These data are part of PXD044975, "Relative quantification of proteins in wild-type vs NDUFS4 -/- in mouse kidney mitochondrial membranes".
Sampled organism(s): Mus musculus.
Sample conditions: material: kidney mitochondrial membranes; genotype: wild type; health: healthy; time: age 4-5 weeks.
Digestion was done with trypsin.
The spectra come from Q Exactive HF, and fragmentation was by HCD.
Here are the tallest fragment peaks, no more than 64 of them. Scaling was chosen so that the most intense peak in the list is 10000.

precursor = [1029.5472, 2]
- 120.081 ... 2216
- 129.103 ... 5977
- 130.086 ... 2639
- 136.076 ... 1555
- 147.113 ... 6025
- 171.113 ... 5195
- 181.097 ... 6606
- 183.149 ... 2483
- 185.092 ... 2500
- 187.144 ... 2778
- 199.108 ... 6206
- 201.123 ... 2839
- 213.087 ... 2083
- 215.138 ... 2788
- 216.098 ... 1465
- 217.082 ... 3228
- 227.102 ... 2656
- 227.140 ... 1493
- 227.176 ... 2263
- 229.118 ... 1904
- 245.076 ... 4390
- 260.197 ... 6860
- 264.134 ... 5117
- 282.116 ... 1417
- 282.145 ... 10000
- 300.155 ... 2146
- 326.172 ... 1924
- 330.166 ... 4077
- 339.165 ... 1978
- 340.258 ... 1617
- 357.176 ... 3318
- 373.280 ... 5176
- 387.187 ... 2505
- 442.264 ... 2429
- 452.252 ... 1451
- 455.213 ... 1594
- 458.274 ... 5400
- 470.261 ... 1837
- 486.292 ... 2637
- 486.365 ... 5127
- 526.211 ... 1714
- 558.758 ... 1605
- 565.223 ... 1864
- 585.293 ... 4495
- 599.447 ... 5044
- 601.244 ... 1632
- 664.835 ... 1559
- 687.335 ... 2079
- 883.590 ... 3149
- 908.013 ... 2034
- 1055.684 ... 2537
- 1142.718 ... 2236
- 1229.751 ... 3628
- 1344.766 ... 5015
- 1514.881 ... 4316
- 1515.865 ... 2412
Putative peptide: DEPTTGLDSSTANAVLLLLK 0.99
PTMs: none
Elemental formula: C89H152N22O33
Monoisotopic mass: 2057.0892 Da
Bonds covered: 13 of 19
Protein's organism: Mus musculus
Measured neutral mass: 2057.080 Da
Peptide ends: one end was not made by the enzyme
Order not shown by the fragments: D1-E2, P3-T5, T11-A12, N13-V15
Fragment annotation: [(129.10, "y(1)-H2O"), (130.09, "y(1)-NH3"), (147.11, "y(1)"), (217.08, "a(2)"), (245.08, "b(2)"), (260.20, "y(2)"), (282.15, "int. PTT-H2O"), (300.16, "int. PTT"), (340.26, "int. LLL"), (357.18, "int. PTTG"), (373.28, "y(3)"), (387.19, "int. TGLD"), (470.26, "int. PTTGL"), (486.37, "y(4)"), (526.21, "b(5)-H2O"), (599.45, "y(5)"), (601.24, "b(6)"), (883.59, "y(8)"), (1055.68, "y(10)"), (1142.72, "y(11)"), (1229.75, "y(12)"), (1344.77, "y(13)"), (1514.88, "y(15)")]